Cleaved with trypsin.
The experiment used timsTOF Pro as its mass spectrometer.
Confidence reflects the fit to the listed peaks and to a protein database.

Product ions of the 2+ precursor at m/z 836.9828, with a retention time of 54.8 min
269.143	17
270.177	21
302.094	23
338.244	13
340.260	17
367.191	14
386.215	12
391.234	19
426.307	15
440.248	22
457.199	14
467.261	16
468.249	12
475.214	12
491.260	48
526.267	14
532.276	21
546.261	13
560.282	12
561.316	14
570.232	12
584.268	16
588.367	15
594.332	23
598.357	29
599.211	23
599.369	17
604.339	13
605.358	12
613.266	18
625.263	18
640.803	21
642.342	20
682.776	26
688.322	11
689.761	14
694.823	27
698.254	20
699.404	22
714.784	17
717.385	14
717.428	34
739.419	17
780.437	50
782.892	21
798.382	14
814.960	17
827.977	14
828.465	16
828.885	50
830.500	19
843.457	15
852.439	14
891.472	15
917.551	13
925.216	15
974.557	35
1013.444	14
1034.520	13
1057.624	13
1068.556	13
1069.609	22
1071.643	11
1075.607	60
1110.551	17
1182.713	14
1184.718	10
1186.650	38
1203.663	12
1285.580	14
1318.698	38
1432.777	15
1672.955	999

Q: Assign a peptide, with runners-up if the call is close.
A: LKLDQTGSLIITNTR
ID confidence: 0.99
Next best: none

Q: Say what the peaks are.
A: precursor = 1672.955, y10 = 1075.607, y14++ = 780.437, y4 = 491.260, y11-NH3 = 1186.650, y12 = 1318.698, y9 = 974.557, y6 = 717.428, b5 = 598.357, b6 = 699.404, b10 = 1069.609, y7 = 830.500, internal LII = 340.260, precursor-NH3++ = 828.465, b8 = 843.457, precursor-H2O++ = 827.977, b11 = 1182.713, b3-NH3 = 338.244, y5 = 604.339, y8 = 917.551, y11 = 1203.663